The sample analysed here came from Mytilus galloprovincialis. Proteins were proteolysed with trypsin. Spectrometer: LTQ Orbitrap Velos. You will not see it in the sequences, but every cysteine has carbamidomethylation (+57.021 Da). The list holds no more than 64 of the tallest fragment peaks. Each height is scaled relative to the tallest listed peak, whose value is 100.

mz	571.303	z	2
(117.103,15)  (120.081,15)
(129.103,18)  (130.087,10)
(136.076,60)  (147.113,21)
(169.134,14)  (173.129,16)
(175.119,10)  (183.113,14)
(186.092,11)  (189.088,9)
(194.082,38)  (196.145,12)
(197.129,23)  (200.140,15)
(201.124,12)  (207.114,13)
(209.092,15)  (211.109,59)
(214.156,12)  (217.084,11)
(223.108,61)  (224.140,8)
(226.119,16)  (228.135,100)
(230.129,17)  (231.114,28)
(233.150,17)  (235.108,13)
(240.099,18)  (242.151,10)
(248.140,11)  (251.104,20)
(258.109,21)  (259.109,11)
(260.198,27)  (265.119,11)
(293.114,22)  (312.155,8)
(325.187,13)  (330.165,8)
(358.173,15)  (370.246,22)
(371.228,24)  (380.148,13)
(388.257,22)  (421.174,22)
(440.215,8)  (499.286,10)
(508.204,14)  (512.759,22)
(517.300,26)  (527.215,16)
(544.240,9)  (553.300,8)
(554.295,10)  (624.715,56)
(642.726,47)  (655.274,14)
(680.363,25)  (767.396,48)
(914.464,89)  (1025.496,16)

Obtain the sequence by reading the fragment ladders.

The precursor is at m/z 571.303, its charge is 2+, and its neutral mass is 1140.591 Da.

y series (read from the C-terminus; start 19.018, water plus a proton):
y1 147.113: +128.095 = K
y2 260.198: +113.085 = L/I
y3 388.257: +128.059 = Q
y4 517.300: +129.043 = E
y5 680.363: +163.063 = Y
y6 767.396: +87.033 = S
y7 914.464: +147.068 = F
From the last y ion to the intact peptide (MH+): 227.13 = a gap (could be A + R, or L/I + N, or Q + V, in either order)

That gives (227.13 Da)FSYEQLK; these steps do not settle the rest. L is written for L/I.

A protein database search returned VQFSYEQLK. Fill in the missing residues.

The gap of 227.13 is VQ, calculated 227.127.
Total: 1140.582 Da calculated, 1140.591 Da from the precursor.

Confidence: 99%
Fragment annotation: 147.113 (y1), 260.198 (y2), 388.257 (y3), 517.300 (y4), 680.363 (y5), 767.396 (y6), 914.464 (y7), 228.135 (b2), 129.103 (y1-H2O), 130.087 (y1-NH3), 370.246 (y3-H2O), 371.228 (y3-NH3), 499.286 (y4-H2O), 1025.496 (y8-NH3), 512.759 (y8-H2O++), 211.109 (b2-NH3), 358.173 (b3-NH3), 200.140 (a2), 207.114 (int(FS-CO)), 214.156 (int(QL-CO)), 223.108 (int(SY-CO)), 235.108 (int(FS)), 240.099 (int(EQ-H2O)), 242.151 (int(QL)), 251.104 (int(SY)), 258.109 (int(EQ)), 265.119 (int(YE-CO)), 293.114 (int(YE)), 380.148 (int(SYE)), 421.174 (int(YEQ)), 508.204 (int(SYEQ)), 527.215 (int(FSYE)), 120.081 (immonium F), 136.076 (immonium Y)